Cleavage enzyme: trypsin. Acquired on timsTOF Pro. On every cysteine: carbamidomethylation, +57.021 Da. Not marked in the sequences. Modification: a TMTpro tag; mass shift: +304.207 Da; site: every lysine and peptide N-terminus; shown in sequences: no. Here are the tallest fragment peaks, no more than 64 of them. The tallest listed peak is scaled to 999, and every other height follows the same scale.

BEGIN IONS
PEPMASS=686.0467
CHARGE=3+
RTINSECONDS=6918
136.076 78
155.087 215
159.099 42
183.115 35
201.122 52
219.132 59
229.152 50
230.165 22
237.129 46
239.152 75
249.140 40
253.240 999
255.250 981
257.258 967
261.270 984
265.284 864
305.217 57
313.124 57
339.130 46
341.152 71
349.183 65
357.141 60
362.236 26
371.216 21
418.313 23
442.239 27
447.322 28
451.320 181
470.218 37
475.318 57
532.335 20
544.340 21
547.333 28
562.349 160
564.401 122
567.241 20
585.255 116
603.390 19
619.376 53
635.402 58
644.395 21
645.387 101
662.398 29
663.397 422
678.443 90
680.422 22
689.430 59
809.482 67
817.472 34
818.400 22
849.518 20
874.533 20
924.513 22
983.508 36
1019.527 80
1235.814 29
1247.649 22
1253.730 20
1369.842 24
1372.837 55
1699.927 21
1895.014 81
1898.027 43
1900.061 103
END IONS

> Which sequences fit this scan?
GISTPGSDLDMNIK, probability 0.99

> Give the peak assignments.
362.236 = b1, 447.322 = a2, 451.320 = y1, 475.318 = b2, 544.340 = b3-H2O, 562.349 = b3, 564.401 = y2, 635.402 = a4, 645.387 = b4-H2O, 663.397 = b4, 678.443 = y3, 809.482 = y4, 817.472 = b6, 924.513 = y5, 1019.527 = b8, 1247.649 = b10

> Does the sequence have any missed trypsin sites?
No site was missed.

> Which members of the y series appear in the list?
y1, y2, y3, y4 and y5.